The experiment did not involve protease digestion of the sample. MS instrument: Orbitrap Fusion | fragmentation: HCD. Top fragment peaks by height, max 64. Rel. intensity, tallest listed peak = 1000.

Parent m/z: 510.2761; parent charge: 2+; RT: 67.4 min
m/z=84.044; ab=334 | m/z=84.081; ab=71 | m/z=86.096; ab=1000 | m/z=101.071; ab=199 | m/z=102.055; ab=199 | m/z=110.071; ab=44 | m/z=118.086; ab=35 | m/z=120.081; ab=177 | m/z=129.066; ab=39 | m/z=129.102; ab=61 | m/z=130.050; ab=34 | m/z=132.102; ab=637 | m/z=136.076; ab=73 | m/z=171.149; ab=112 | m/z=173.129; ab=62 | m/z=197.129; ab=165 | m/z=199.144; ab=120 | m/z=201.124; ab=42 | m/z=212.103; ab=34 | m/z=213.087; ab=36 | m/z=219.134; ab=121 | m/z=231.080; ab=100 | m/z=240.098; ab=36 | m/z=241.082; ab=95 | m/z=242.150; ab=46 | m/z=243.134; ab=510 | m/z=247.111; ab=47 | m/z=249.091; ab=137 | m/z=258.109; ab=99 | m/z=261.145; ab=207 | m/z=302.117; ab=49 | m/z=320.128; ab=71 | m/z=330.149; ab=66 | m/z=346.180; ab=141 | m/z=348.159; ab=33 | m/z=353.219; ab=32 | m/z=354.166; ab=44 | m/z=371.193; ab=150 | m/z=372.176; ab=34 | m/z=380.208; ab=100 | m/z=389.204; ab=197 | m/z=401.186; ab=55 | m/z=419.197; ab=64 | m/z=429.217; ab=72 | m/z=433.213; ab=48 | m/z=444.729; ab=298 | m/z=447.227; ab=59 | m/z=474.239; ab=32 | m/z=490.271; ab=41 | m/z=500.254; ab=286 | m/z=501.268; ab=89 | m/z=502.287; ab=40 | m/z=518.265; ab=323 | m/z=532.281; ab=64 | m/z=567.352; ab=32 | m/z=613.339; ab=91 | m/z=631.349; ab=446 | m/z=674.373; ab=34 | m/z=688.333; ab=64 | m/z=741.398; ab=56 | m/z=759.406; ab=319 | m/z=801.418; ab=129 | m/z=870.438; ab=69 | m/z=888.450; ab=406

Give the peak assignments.
ion	m/z
y1	132.10
y2	261.15
y3	389.20
y4	502.29
y6	674.37
b2	199.14
b3	346.18
b4	447.23
b5	518.27
b6	631.35
b7	759.41
b8	888.45
y2-H2O	243.13
y3-H2O	371.19
y3-NH3	372.18
b4-H2O	429.22
b5-H2O	500.25
b6-CH4SO	567.35
b6-H2O	613.34
b7-H2O	741.40
b8-H2O	870.44
a2	171.15
a5	490.27
precursor-H2O(2+)	501.27
int M[Oxidation]T-H2O	231.08
int QE-H2O	240.10
int IQ	242.15
int VM[Oxidation]	247.11
int M[Oxidation]T	249.09
int QE	258.11
int M[Oxidation]TA-H2O	302.12
int M[Oxidation]TA	320.13
int VM[Oxidation]T-H2O	330.15
int VM[Oxidation]T	348.16
int VM[Oxidation]TA	419.20
int M[Oxidation]TAI	433.21
immonium E-H2O	84.04
immonium L/I	86.10
immonium Q	101.07
immonium E	102.06

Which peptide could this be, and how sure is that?
VVM[Oxidation]TAIQEL (confidence 99%)

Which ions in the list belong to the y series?
y1, y2, y3, y4 and y6.

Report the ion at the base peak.
The identity of the m/z 86.096 peak is immonium L/I: the immonium ion of leucine or isoleucine.

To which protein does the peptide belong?
Protein Hook homolog 1 (HOOK1, Q9UJC3), residues 151 to 159; it is shared, with other genes numbering 1.

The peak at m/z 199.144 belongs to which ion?
m/z 199.144 is identified as b2, representing the first 2 residues (VV), charge 1+.